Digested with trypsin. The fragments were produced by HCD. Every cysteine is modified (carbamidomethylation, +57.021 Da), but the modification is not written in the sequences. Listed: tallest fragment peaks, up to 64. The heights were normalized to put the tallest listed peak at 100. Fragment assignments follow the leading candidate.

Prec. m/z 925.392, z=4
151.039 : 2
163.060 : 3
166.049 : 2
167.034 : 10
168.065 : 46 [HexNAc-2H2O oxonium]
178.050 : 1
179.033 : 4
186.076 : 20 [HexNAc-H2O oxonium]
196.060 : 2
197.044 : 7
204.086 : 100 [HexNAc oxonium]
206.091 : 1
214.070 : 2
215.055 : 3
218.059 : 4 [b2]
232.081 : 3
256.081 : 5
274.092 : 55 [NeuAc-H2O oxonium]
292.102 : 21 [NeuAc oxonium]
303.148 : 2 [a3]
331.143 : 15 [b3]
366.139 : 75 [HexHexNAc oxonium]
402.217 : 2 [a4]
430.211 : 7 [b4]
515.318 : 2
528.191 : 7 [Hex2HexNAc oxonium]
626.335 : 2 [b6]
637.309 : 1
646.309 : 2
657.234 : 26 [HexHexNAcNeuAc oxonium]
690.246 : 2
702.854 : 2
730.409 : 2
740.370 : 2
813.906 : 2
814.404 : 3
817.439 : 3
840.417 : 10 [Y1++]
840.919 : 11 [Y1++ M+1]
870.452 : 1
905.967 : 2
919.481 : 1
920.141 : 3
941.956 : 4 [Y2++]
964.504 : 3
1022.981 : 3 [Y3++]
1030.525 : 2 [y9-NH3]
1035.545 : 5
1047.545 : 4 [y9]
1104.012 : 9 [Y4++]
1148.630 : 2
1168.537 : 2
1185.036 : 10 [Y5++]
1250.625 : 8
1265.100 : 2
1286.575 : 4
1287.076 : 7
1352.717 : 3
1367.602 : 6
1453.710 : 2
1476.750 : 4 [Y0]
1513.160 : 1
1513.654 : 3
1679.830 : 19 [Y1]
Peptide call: CGLVPVLAENYNK, glycosylated (about 2222 Da of glycan, composition uncertain)
P(correct): 0.90
Measured neutral mass: 3697.539 Da